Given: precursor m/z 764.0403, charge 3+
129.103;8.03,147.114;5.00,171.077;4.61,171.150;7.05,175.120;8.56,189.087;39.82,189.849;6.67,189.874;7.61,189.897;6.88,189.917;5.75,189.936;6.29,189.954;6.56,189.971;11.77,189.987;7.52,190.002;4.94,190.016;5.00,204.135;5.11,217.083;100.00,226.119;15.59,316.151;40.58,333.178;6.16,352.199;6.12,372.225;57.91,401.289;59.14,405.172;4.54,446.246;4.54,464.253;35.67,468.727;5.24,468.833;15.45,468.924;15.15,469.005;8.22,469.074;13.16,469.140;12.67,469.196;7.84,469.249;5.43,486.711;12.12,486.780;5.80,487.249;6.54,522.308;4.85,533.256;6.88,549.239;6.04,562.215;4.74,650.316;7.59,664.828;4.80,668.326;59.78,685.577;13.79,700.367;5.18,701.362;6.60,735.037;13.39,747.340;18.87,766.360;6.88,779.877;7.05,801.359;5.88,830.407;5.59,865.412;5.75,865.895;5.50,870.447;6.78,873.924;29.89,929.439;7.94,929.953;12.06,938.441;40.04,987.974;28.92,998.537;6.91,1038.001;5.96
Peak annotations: {"147.114": "y1 +K", "870.447": "y7", "998.537": "y8 +K", "664.828": "y11++ +SQD", "779.877": "y13++ +TE", "830.407": "y14++ +T", "873.924": "y15++ +S", "938.441": "y16++ +E", "987.974": "y17++ +V", "217.083": "b2 +SE", "316.151": "b3 +V", "129.103": "y1-H2O", "865.412": "y15-NH3++", "929.439": "y16-H2O++", "189.087": "a2"}
Peptide call: SEVVESTTESQDKENSHQKK
Conf.: 0.90
Molecular formula: C92H152N28O40; Matched intensity: 37%; Backbone bonds with an ion: 10 of 19; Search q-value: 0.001; Protein match: Telomere-associated protein RIF1 (RIF1, Q5UIP0); Residues: 1422-1441; Taxon: Homo sapiens; Precursor neutral mass: 2289.099 Da

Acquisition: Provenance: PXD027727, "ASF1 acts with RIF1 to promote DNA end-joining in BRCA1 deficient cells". The sample comes from Homo sapiens. The sample: strain: HEK293T; material: cells; genotype: SFB tag knock-in at endogenous RIF1 N-terminus; treatment: bait: SFB-RIF1; extract: chromatin fraction, tandem affinity purification. Digestion protease: trypsin. The mass spectrometer used was Q Exactive HF, with HCD as the fragmentation method.